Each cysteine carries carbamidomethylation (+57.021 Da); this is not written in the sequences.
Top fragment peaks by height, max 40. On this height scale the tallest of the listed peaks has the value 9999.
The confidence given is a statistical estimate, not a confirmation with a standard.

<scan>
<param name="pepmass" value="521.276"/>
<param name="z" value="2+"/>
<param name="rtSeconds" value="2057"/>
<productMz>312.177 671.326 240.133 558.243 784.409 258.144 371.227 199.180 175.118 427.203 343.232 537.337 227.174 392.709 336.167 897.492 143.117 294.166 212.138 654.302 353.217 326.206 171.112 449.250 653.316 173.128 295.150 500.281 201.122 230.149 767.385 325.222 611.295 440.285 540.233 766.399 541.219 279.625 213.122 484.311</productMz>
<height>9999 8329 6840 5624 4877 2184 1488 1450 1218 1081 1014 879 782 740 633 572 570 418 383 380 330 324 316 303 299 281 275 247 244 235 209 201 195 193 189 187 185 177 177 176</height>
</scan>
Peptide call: GSLLIMDHR [high, 99%]
Modifications: none
Monoisotopic mass: 1040.5437 Da
Bond coverage: 7 of 8
Neutral mass: 1040.537 Da
Interpreted peaks: [(175.118, "y1 +R"), (312.177, "y2 +H"), (427.203, "y3 +D"), (558.243, "y4 +M"), (279.625, "y4 2+"), (671.326, "y5 +I"), (336.167, "y5 2+"), (784.409, "y6 +L"), (392.709, "y6 2+"), (897.492, "y7 +L"), (449.250, "y7 2+"), (258.144, "b3 +GSL"), (371.227, "b4 +L"), (484.311, "b5 +I"), (294.166, "y2-H2O"), (295.150, "y2-NH3"), (540.233, "y4-H2O"), (541.219, "y4-NH3"), (653.316, "y5-H2O"), (654.302, "y5-NH3"), (766.399, "y6-H2O"), (767.385, "y6-NH3"), (240.133, "b3-H2O"), (353.217, "b4-H2O"), (230.149, "a3"), (343.232, "a4"), (173.128, "int SL-CO"), (199.180, "int LL-CO"), (201.122, "int SL"), (227.174, "int LL")]

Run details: Protease for the digest: trypsin. These are HCD spectra acquired on Orbitrap Fusion Lumos.